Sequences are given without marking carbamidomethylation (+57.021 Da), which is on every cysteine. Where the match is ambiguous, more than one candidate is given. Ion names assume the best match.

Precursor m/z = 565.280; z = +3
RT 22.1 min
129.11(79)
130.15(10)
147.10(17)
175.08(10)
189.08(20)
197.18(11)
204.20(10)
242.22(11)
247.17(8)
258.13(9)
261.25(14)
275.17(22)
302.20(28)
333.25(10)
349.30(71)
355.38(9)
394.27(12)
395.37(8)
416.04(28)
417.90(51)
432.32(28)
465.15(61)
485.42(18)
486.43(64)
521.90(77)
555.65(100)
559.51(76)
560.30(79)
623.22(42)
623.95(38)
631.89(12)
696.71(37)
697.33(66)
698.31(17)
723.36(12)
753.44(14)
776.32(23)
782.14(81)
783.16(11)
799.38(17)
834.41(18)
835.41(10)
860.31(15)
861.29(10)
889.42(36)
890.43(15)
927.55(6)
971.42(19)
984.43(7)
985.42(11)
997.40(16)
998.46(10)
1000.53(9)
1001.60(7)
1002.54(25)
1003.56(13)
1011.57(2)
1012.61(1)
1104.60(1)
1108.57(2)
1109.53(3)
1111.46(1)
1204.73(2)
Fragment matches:
y1 175.08
b2 189.08
b3 302.20
b8(3+) 333.25
y6(2+) 349.30
y7(2+) 417.90
y4 432.32
y11(3+) 465.15
y8(2+) 486.43
y13(3+) 521.90
prec-18(3+) 559.51
y5 560.30
y10(2+) 623.22
b10(2+) 631.89
y11(2+) 696.71
y6 697.33
y6 13C 698.31
b6 723.36
y12(2+) 753.44
y13(2+) 782.14
y7 834.41
y7 13C 835.41
b7 860.31
b7 13C 861.29
y8 971.42
b8 997.40
b8 13C 998.46
y9 1108.57
Proposed sequence: MGLFHHHHHQGLSR
Posterior probability: 99%
Lower-ranked matches: nothing close
Formula: C74H108N28O17S
Theoretical neutral mass: 1692.8168 Da
Matched intensity: 62%
Bonds covered: 11 of 13
Protein's organism: Mus musculus
Observed mass: 1692.818 Da
Stretches of unproven order: G11-S13

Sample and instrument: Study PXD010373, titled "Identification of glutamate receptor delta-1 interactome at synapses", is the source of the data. The sample comes from Mus musculus. Synaptic membranes from P15 brains; IP with anti-GluD1 or rabbit IgG cross-linked to protein G magnetic beads; on-bead trypsin/LysC digestion, C18 StageTip; nanoLC C18 50 cm, 100 min gradient; Orbitrap Fusion, HCD, ion trap MS/MS. Recorded for this sample: strain: Swiss; material: brain synaptic membrane fraction; time: postnatal day 15; extract: immunoprecipitation, on-bead tryptic digest. Digestion: trypsin. Instrument: Orbitrap Fusion Lumos; fragmentation: HCD. Low-resolution MS/MS; allow 0.5 m/z on fragment masses.